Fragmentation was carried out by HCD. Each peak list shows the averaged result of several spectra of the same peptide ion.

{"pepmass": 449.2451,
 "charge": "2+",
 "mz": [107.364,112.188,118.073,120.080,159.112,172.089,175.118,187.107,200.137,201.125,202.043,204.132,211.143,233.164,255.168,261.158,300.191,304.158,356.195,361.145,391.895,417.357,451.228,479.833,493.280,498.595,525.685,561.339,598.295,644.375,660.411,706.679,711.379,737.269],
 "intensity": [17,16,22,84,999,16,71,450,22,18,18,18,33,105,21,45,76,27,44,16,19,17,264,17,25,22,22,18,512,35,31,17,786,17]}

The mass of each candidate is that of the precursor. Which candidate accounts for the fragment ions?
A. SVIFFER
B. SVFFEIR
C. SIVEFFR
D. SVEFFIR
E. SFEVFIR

A, that is, SVIFFER.

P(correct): 0.99
Peak labels: 120.080 = immonium F | 159.112 = a2 | 175.118 = y1 | 187.107 = b2 | 233.164 = int. IF-CO | 261.158 = int. IF | 300.191 = b3 | 304.158 = y2 | 356.195 = y5²⁺ | 451.228 = y3 | 598.295 = y4 | 711.379 = y5